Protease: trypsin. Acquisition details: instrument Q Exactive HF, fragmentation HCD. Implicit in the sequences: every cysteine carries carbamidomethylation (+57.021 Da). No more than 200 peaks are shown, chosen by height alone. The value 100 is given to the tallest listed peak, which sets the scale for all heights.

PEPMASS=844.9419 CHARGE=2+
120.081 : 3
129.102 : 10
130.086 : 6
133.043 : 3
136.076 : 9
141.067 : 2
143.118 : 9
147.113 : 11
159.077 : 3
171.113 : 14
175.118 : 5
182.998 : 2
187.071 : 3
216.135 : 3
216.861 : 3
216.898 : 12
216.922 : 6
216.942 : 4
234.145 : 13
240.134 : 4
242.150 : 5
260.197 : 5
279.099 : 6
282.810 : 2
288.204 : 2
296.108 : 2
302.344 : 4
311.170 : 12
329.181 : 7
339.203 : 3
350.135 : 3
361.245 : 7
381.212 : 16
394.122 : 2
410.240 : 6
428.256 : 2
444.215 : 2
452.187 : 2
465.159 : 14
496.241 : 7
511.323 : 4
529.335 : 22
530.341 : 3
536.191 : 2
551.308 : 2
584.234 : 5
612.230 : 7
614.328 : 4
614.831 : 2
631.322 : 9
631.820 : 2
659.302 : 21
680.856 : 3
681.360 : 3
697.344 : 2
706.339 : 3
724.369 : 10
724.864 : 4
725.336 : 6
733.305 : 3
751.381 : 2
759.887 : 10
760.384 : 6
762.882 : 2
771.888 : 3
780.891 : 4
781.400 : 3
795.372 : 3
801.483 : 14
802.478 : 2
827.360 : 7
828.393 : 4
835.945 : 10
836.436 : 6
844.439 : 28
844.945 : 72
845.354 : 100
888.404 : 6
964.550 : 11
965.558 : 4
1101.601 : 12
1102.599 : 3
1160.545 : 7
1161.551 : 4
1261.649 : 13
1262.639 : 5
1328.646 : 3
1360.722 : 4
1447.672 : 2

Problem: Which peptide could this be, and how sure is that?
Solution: AVASVCHYGSKPATLK
Probability: 99%

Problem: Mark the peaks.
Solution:
* 147.11 = y1
* 260.20 = y2
* 361.25 = y3
* 529.34 = y5
* 801.48 = y8
* 964.55 = y9
* 1101.60 = y10
* 551.31 = y10²⁺
* 1261.65 = y11
* 631.32 = y11²⁺
* 1360.72 = y12
* 680.86 = y12²⁺
* 724.37 = y13²⁺
* 759.89 = y14²⁺
* 171.11 = b2
* 242.15 = b3
* 329.18 = b4
* 428.26 = b5
* 725.34 = b7
* 888.40 = b8
* 1160.55 = b11
* 1328.65 = b13
* 771.89 = b15²⁺
* 129.10 = y1-H2O
* 130.09 = y1-NH3
* 511.32 = y5-H2O
* 751.38 = y14-NH3²⁺
* 311.17 = b4-H2O
* 410.24 = b5-H2O
* 706.34 = b14-H2O²⁺
* 762.88 = b15-H2O²⁺
* 143.12 = a2
* 697.34 = a7
* 835.95 = precursor-H2O²⁺
* 836.44 = precursor-NH3²⁺
* 844.95 = precursor²⁺
* 141.07 = internal AS-H2O
* 159.08 = internal AS
* 216.14 = internal SK
* 133.04 = C(cam) immonium
* 136.08 = Y immonium
* 530.34 = y5 isotope
* 631.82 = y11²⁺ isotope
* 681.36 = y12²⁺ isotope
* 760.38 = y14²⁺ isotope
* 965.56 = y9 isotope
* 1102.60 = y10 isotope
* 1161.55 = b11 isotope

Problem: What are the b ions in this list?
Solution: b2, b3, b4, b5, b7, b8, b11, b13 and b15.